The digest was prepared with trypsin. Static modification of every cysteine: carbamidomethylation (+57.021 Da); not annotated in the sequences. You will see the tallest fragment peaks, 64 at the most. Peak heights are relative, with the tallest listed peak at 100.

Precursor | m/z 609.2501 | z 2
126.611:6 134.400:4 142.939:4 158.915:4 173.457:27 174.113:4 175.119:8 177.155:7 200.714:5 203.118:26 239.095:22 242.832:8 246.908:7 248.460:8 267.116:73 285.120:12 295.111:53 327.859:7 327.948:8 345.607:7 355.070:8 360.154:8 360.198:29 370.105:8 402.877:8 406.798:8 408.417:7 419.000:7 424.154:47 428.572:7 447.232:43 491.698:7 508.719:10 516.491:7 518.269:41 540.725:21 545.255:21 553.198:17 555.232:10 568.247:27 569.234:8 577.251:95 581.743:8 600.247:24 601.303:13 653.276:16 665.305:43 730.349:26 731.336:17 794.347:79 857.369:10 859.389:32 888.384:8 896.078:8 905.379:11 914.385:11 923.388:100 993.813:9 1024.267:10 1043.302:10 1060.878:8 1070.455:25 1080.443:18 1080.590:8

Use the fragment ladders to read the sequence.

Charge 2+ and m/z 609.2501 put the neutral mass of the precursor at 1216.486 Da.

y series | from C-terminus | start H2O + H+ (19.018):
y1 175.119: +156.101 = R
y? 360.198: +185.079 = perhaps A + N, or G + Q (order unknown)
y? 447.232: +87.034 = S
y? 518.269: +71.037 = A
y? 665.305: +147.036 = M(+15.99)
y? 794.347: +129.042 = E
y? 923.388: +129.041 = E
y? 1070.455: +147.067 = F
Taking the last y ion from MH+ leaves 147.04 = M(+15.99)

Reading the b ions from the N-terminus, with a proton (1.007) as the start:
b2 295.111: +294.104 = perhaps F + M(+15.99), or M + Y (order unknown)
b3 424.154: +129.043 = E
b4 553.198: +129.044 = E

Result: M[Oxidation]FEEM[Oxidation]AS<gap 185.079>R, incomplete where a mass is shown.

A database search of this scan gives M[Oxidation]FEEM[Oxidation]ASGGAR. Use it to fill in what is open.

The gap of 185.079 is GGA, calculated 185.080.
Total: 1216.485 Da calculated, 1216.486 Da from the precursor.

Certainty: 99%
Annotation:
* 175.12 = y1
* 360.20 = y4
* 447.23 = y5
* 518.27 = y6
* 665.31 = y7
* 794.35 = y8
* 923.39 = y9
* 1070.46 = y10
* 295.11 = b2
* 424.15 = b3
* 553.20 = b4
* 601.30 = y7-CH4SO
* 730.35 = y8-CH4SO
* 859.39 = y9-CH4SO
* 905.38 = y9-H2O
* 360.15 = b3-CH4SO
* 267.12 = a2
* 577.25 = parent-CH4SO 2+
* 600.25 = parent-H2O 2+